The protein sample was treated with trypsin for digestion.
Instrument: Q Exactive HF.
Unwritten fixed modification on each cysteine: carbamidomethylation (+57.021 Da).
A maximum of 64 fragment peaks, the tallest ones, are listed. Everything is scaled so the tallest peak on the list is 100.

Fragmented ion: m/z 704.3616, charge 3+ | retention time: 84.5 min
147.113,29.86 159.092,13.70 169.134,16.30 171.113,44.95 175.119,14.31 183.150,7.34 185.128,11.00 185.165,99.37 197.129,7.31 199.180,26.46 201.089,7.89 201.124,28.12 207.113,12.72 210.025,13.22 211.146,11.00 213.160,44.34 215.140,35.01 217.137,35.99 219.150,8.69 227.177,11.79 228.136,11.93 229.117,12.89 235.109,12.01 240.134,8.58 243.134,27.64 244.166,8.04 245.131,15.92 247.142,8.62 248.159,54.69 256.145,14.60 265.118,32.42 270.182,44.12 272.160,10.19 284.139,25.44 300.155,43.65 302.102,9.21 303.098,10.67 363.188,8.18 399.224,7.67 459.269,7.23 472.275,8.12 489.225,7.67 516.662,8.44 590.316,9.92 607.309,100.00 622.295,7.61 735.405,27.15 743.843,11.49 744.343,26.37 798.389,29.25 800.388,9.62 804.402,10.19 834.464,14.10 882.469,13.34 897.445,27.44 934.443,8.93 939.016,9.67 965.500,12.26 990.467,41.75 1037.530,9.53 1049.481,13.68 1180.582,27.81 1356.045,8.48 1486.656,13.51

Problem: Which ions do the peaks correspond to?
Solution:
* 147.113 = y1
* 248.159 = y2
* 363.188 = y3
* 607.309 = y5
* 735.405 = y6
* 834.464 = y7
* 965.500 = y8
* 622.295 = y10(2+)
* 743.843 = y13(2+)
* 800.388 = y14(2+)
* 213.160 = b2
* 270.182 = b3
* 185.165 = a2
* 300.155 = GLE internal

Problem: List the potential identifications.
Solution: VLGLELGADDYMVKPFDTK 99%